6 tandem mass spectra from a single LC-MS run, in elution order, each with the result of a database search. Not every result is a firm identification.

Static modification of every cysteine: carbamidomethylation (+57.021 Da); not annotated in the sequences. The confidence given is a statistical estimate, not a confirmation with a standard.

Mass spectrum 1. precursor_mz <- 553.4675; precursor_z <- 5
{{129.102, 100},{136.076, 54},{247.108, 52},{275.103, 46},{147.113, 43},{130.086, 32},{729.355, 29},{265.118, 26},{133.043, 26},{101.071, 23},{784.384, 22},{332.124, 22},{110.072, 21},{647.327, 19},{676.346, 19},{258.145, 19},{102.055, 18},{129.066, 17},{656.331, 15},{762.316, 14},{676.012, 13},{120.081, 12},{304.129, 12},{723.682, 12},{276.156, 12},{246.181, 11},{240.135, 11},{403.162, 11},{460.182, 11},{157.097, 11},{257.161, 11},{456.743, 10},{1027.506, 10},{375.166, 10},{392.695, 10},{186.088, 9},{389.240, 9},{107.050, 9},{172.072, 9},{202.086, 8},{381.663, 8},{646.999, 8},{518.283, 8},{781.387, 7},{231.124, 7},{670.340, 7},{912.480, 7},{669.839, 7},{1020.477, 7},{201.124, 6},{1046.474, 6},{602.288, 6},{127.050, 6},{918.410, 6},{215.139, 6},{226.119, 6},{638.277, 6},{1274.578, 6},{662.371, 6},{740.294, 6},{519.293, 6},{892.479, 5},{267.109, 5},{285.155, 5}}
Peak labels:
ion	m/z
y1-18	129.102
Y immonium	136.076
b2-18	275.103
y1	147.113
y1-17	130.086
y18^3+	729.355
a2	265.118
C(cam) immonium	133.043
Q immonium	101.071
y6	784.384
b3-18	332.124
H immonium	110.072
y5	647.327
y17^3+ isotope	676.346
y2-18	258.145
a1	102.055
internal-GA	129.066
y11^2+	656.331
y17^3+	676.012
y2	276.156
b4-18	403.162
b5-18	460.182
internal-GV	157.097
y7^2+	456.743
y8	1027.506
y6^2+	392.695
internal-GAG	186.088
y3	389.240
internal-GN	172.072
y16^3+	646.999
y4	518.283
y20^3+	781.387
y7	912.480
internal-HE	267.109
internal-IGN	285.155
Peptide call: EYGAGVCSTRQEIGNLDKHEELEK as its M+1 isotope (0.99)
Modifications: only the fixed ones; Formula: C115H184N34O43S

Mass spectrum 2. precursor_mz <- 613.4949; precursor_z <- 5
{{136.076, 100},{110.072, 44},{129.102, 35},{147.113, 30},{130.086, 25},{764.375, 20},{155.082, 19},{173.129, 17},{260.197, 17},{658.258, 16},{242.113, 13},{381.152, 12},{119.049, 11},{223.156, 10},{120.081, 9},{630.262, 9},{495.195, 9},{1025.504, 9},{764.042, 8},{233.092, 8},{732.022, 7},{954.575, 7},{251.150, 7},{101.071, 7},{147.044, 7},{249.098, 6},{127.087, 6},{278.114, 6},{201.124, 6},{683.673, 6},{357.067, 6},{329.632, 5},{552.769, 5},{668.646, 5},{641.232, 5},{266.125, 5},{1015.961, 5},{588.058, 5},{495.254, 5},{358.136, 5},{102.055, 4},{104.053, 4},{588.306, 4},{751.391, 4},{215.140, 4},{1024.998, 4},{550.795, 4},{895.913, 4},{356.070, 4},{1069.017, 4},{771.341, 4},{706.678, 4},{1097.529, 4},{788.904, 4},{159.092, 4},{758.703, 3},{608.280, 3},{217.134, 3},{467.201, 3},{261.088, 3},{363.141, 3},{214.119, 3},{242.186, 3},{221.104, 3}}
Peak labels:
ion	m/z
Y immonium	136.076
H immonium	110.072
y1-18	129.102
y1	147.113
y1-17	130.086
y21^3+ isotope	764.375
internal-PG	155.082
internal-VT-28	173.129
y2	260.197
b5	658.258
internal-PGS	242.113
internal-DQH	381.152
internal-HI-28	223.156
F immonium	120.081
a5	630.262
internal-NDQH	495.195
y18^2+ isotope	1025.504
y21^3+	764.042
internal-HI	251.150
Q immonium	101.071
internal-PG-28	127.087
b2	278.114
internal-VT	201.124
y18^3+	683.673
b5^2+	329.632
y9^2+	552.769
b5-17	641.232
internal-QH	266.125
y8^2+	495.254
internal-NDQ	358.136
M immonium	104.053
y18^2+	1024.998
b6	771.341
b2-17	261.088
y2-18	242.186
Peptide call: YNDQHIPGSPFTARVTGDDSMRMSHLK as its M+3 isotope (0.90)
Modifications: none; Formula: C130H202N40O42S2

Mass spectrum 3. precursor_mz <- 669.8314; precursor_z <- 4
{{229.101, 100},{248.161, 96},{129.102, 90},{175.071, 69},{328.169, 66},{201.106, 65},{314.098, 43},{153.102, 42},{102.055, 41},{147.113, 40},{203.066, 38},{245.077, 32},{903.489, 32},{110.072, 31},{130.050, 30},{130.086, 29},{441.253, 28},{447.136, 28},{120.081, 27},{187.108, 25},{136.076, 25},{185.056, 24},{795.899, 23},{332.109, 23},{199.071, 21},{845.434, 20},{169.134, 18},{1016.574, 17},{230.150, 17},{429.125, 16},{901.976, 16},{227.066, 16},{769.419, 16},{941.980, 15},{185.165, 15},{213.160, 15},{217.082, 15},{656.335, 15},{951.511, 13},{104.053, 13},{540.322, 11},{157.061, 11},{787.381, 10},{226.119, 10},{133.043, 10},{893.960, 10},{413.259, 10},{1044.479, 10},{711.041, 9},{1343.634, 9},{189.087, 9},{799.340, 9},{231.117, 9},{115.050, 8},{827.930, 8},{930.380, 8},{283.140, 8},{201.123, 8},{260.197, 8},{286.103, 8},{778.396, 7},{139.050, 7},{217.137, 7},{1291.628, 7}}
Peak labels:
ion	m/z
y2	248.161
y1-18	129.102
a2	175.071
internal-VPM	328.169
b3-18	314.098
E immonium	102.055
y1	147.113
b2	203.066
y8	903.489
y1-17	130.086
internal-PMVL	441.253
b4	447.136
b2-18	185.056
y14^2+	795.899
b3	332.109
y15^2+	845.434
y9	1016.574
y2-18	230.150
b4-18	429.125
y16^2+	901.976
internal-PSRTVD	656.335
y17^2+	951.511
M immonium	104.053
internal-PMVLV	540.322
y14-17^2+	787.381
C(cam) immonium	133.043
y11	1291.628
Peptide call: DSEDVPMVLVGNKCDLPSRTVDTK as its M+1 isotope (0.99)
Modifications: only the fixed ones; Formula: C111H187N31O41S2

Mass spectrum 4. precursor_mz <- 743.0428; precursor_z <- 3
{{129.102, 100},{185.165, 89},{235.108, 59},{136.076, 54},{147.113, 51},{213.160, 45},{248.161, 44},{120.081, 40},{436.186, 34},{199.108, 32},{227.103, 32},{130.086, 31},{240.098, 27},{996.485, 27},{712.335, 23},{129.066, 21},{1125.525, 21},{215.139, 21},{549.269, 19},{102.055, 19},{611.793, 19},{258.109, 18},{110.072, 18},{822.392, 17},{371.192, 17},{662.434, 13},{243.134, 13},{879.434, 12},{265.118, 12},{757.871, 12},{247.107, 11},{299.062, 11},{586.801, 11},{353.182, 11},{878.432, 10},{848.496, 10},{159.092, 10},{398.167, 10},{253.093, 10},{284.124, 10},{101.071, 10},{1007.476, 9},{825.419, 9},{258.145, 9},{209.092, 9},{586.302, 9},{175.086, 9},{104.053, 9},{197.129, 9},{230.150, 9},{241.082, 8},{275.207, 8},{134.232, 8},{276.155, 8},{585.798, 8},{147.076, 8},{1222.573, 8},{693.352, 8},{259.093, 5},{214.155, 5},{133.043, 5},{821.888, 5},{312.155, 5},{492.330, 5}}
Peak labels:
ion	m/z
y1-18	129.102
a2	185.165
Y immonium	136.076
y1	147.113
b2	213.160
y2	248.161
y1-17	130.086
E immonium	102.055
y14^2+ isotope	822.392
internal-LEQ	371.192
y10^2+ 2nd isotope	586.801
internal-LEQ-18	353.182
y15^2+	878.432
Q immonium	101.071
y10^2+ isotope	586.302
y2-18	230.150
y10^2+	585.798
C(cam) immonium	133.043
y14^2+	821.888
Peptide call: VLEQIEEVDGRVYCSSITK as its M+2 isotope (0.80) or VLEQ[+0.9840]IEEVDGRVYCSSITK as its M+1 isotope (0.05)
Deamidation and a 13C precursor both add about 1 Da.

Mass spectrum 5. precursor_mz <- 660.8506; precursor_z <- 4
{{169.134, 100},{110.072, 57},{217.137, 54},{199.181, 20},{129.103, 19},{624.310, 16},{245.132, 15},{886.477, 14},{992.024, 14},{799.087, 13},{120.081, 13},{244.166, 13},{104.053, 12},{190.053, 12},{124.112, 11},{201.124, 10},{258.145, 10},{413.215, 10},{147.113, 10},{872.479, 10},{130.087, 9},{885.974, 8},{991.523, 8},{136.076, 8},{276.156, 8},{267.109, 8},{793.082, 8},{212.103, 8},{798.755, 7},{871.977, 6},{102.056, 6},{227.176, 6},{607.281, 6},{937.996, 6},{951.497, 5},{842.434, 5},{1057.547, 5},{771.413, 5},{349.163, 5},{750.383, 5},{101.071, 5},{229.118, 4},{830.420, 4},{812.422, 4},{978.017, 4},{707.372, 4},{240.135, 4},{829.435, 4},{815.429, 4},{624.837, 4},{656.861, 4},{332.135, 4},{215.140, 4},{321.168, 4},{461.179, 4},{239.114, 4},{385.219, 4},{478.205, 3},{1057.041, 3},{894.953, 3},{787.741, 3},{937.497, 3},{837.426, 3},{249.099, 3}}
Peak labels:
ion	m/z
H immonium	110.072
a2	217.137
y1-18	129.103
y5	624.310
b2	245.132
y20^3+ isotope	799.087
F immonium	120.081
M immonium	104.053
y2-18	258.145
y3	413.215
y1	147.113
y1-17	130.087
y2	276.156
y20^3+	798.755
E immonium	102.056
y5-17	607.281
b16^2+	951.497
y21^3+	842.434
internal-PNH	349.163
y13^2+	812.422
internal-PNHE	478.205
b15^2+	894.953
Peptide call: LMATLRNTNPNFVRCIIPNHEK as its M+2 isotope (0.90)
Modifications: only the fixed ones; Formula: C114H188N36O32S2

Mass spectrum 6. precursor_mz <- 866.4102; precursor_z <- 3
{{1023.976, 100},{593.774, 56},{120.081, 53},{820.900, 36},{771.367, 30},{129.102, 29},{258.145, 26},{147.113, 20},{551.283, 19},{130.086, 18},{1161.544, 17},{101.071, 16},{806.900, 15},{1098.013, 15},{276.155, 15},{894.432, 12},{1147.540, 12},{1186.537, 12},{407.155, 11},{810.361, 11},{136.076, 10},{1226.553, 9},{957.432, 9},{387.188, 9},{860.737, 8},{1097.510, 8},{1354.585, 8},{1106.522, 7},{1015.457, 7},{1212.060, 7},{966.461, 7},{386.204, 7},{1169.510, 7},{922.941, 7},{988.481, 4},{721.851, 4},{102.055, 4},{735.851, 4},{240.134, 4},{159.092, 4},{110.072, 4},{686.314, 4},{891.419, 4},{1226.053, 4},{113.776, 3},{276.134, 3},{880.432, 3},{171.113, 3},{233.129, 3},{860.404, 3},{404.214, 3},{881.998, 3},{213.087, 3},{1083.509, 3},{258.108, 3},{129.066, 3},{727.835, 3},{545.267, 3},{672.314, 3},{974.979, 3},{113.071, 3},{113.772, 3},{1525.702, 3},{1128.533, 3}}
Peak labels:
ion	m/z
b18^2+	1023.976
b9^2+	593.774
F immonium	120.081
b14^2+	820.900
b13^2+	771.367
y1-18	129.102
y2-18	258.145
y1	147.113
y4	551.283
y1-17	130.086
b20^2+	1161.544
Q immonium	101.071
b19^2+ isotope	1098.013
y2	276.155
b15^2+	894.432
b9	1186.537
internal-FGSD	407.155
y7	810.361
Y immonium	136.076
b21^2+ isotope	1226.553
y8	957.432
y3-17	387.188
parent-17^3+	860.737
b19^2+	1097.510
b11-17	1354.585
b18-17^2+	1015.457
b17^2+	966.461
y3-18	386.204
b9-17	1169.510
b16^2+	922.941
E immonium	102.055
b12^2+	735.851
b11^2+	686.314
b7-17	891.419
b21^2+	1226.053
internal-FQ	276.134
internal-VA	171.113
parent-18^3+	860.404
y3	404.214
internal-QE	258.108
Peptide call: CLPRQN[-17.0265]RYDGQVAVFGSDFQEK (0.45) or CLPRQ[-17.0265]NRYDGQVAVFGSDFQEK (0.30)
Same sequence; the site is what is uncertain.

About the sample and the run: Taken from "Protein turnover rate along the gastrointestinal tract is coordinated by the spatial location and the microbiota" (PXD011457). This sample is of Mus musculus origin. Sample details: fraction: SAX fraction pH 3. Proteins were cut into peptides with trypsin. Fragmentation: HCD.